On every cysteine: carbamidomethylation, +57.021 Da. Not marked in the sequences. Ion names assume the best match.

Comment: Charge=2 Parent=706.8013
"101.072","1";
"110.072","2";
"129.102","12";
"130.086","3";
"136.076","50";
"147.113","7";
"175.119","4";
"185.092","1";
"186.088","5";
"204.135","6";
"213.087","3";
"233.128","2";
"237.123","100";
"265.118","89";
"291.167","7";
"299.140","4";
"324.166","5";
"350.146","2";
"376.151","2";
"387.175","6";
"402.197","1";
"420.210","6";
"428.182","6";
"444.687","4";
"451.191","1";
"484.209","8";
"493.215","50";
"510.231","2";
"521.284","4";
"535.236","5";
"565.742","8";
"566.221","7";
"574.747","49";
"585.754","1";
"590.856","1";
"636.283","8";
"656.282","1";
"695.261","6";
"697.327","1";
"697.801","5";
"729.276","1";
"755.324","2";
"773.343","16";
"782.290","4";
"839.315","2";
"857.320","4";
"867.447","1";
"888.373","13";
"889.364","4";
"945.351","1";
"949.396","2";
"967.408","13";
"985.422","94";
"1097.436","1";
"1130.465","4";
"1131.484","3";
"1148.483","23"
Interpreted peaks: imm. H (110.072), y1-H2O (129.102), y1-NH3 (130.086), imm. Y (136.076), y1 (147.113), internal PD-CO (185.092), y2 (204.135), internal PD (213.087), a2 (237.123), b2 (265.118), y3 (291.167), internal PDH (350.146), internal YPD (376.151), y7^2 (387.175), y4-H2O (402.197), y4 (420.210), b3 (428.182), y8^2 (444.687), internal PDHT (451.191), y9-H2O^2 (484.209), y9^2 (493.215), y5 (535.236), y10-H2O^2 (565.742), internal PDHTD (566.221), y10^2 (574.747), y6 (636.283), y11^2 (656.282), internal PDHTDE (695.261), precursor-H2O^2 (697.801), y7 (773.343), y8 (888.373), y9-H2O (967.408), y9 (985.422), y10-H2O (1130.465), y10 (1148.483)
Interpretation: TYYPDHTDESGK [99%]
Chemical formula: C61H85N15O24 | Share of listed intensity explained: 92% | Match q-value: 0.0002 | Precursor neutral mass: 1411.588 Da | Stretches of unproven order: none

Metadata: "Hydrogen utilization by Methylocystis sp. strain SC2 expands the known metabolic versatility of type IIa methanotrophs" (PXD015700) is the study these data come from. The material is from Methylocystis hydrogenophila. Sample details: strain: SC2; material: cells. The digesting enzyme was trypsin. The instrument was Q Exactive.